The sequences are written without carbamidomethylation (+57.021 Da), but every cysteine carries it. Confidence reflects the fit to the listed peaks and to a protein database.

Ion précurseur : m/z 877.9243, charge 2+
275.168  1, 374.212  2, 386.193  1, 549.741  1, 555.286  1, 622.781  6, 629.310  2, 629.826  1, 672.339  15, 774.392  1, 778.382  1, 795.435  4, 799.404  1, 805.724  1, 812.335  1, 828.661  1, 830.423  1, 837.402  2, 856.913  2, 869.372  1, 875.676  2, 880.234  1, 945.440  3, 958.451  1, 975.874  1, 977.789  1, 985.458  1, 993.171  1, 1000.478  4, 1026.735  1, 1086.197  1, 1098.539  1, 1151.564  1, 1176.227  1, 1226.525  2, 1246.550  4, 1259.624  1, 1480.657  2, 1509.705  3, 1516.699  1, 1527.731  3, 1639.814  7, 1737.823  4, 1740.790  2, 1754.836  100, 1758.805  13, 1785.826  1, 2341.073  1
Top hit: DLGPDTRPPECIEQK (prob. 90%)
PTMs: only the fixed ones
Elemental formula: C73H119N21O27S
Monoisotopic mass: 1753.8305 Da
Share of listed intensity explained: 9%
Bond coverage: 4 of 14
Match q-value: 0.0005
Source protein: Polypeptide N-acetylgalactosaminyltransferase 3 (Galnt3, P70419)
Location: 163-177
Precursor neutral mass: 1753.834 Da
Order not shown by the fragments: L2-D5, T6-R7, P8-E13, Q14-K15
Labelled peaks:
y(2) 275.17
y(8) 1000.48
y(10)++ 629.31
y(14) 1639.81
b(13) 1480.66
y(3)-H2O 386.19
y(13)-NH3 1509.71

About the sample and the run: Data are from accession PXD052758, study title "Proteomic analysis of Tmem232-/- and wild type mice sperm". The biological source of the sample is Mus musculus. Sample details: material: sperm from caudal epididymis; time: 8 weeks old; multiplexed genotypes: Tmem232 knockout and wild type. Proteins were proteolysed with trypsin. These spectra were measured on timsTOF Pro. Multiply charged fragments may be listed at their singly charged m/z, since the data were charge-deconvoluted.